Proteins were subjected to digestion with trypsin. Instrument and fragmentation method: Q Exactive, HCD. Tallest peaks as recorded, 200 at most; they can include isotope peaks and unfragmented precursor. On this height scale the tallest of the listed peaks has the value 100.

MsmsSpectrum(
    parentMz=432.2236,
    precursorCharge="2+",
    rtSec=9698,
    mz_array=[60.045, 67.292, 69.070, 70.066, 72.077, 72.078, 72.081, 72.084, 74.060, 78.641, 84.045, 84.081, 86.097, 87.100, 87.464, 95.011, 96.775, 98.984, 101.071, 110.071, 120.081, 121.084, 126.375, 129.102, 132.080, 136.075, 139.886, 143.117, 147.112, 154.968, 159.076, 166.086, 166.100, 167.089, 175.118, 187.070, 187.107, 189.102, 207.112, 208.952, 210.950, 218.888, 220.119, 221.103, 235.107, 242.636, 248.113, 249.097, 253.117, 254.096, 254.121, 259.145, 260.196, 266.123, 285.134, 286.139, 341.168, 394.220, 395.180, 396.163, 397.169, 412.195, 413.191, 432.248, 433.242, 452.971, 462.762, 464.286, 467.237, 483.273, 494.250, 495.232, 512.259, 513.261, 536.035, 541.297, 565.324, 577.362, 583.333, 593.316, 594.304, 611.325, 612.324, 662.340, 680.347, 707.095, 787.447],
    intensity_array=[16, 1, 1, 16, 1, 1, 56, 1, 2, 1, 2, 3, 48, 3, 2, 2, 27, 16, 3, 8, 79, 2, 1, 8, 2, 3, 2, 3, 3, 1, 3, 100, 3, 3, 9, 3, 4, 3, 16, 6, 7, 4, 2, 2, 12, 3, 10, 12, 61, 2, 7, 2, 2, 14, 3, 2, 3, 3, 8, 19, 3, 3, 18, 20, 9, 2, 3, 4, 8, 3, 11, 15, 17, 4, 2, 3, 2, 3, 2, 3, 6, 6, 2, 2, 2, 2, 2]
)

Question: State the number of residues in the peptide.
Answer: 7 amino acid residues.

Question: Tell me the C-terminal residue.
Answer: F (phenylalanine).

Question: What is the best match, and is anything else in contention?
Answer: QHFVVSF
Match confidence: almost certain, 98%

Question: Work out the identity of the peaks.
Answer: 166.086 -> y1+ +F | 253.117 -> y2+ +S | 266.123 -> b2+ +QH | 413.191 -> b3+ +F | 512.259 -> b4+ +V | 611.325 -> b5+ +V | 235.107 -> y2-H2O+ | 433.242 -> y4-H2O+ | 248.113 -> b2-H2O+ | 249.097 -> b2-NH3+ | 395.180 -> b3-H2O+ | 396.163 -> b3-NH3+ | 494.250 -> b4-H2O+ | 495.232 -> b4-NH3+ | 593.316 -> b5-H2O+ | 594.304 -> b5-NH3+ | 680.347 -> b6-H2O+ | 341.168 -> b6-NH3++ | 101.071 -> a1+ | 583.333 -> a5+ | 187.107 -> internal VS | 285.134 -> internal HF | 60.045 -> immonium S | 72.081 -> immonium V | 84.045 -> immonium Q-NH3 | 110.071 -> immonium H | 120.081 -> immonium F | 121.084 -> immonium F 13C | 167.089 -> y1+ 13C | 254.121 -> y2+ 13C | 397.169 -> b3-NH3+ 13C | 513.261 -> b4+ 13C | 612.324 -> b5+ 13C